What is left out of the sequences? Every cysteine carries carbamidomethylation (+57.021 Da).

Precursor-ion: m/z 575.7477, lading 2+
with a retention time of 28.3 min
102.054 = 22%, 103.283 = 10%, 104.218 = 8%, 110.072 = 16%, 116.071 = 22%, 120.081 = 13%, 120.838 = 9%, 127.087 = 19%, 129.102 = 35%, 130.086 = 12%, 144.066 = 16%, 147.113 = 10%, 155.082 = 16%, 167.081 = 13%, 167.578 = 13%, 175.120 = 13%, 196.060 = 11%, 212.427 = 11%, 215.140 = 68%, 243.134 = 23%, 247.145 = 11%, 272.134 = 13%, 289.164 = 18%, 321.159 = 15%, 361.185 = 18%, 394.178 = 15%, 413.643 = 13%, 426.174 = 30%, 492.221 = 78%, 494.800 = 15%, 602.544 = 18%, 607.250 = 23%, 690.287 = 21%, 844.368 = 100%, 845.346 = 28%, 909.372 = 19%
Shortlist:
1. IEGPM[+15.9949]DMGER (0.99)
Modified residues: oxidation on M5
Bonds covered: 6 of 9
From protein: methylaspartate ammonia-lyase (TPE_1176, S6A3L3)
Protein positions: 272-281
Residues whose order the peaks leave open: I1-E2, P4-M5, G8-E9
Explained peaks:
y8-CH4SO: 844.37
y4: 492.22
a2: 215.14
y7++: 426.17
y5: 607.25
b2: 243.13
imm(E): 102.05
y6-CH4SO: 690.29
y3: 361.19
y7-CH4SO++: 394.18
y1: 175.12

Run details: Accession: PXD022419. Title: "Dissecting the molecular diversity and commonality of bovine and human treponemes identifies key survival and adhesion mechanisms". Conditions of this sample: organism: Treponema pedis; material: cell pellet. The protease used was trypsin. Run on Q Exactive.